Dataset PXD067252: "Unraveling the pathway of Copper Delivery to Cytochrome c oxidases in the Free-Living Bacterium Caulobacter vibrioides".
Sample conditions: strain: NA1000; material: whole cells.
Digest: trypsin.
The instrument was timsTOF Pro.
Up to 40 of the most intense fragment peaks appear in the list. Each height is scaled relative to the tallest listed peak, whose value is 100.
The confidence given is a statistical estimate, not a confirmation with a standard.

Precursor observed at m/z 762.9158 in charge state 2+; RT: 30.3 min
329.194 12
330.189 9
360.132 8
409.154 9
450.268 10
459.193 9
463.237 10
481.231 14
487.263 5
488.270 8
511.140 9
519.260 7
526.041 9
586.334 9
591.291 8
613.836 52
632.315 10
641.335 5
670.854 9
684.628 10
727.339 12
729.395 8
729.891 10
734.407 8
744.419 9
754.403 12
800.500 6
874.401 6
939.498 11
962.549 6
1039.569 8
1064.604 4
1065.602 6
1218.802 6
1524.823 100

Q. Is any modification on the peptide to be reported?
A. No modifications to list.

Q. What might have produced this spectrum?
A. {"ALNYGAHIVVGTPGR": "very high, 99%"}

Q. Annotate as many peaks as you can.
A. y3 at 329.194; y5 at 487.263; y6 at 586.334; y12 2+ at 613.836; y13 2+ at 670.854; b5 at 519.260; b7 at 727.339; b9 at 939.498; parent-NH3 2+ at 754.403; parent at 1524.823

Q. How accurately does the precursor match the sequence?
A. Error in ppm: -2.5 (calculated m/z 762.9177).

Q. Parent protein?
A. DEAD-box RNA helicase-like protein (CCNA_01546, A0A0H3C896), residues 119 to 133.

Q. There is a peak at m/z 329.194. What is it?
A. m/z 329.194 is y3: the last 3 residues (PGR), charge 1+.

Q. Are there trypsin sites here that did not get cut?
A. No, none.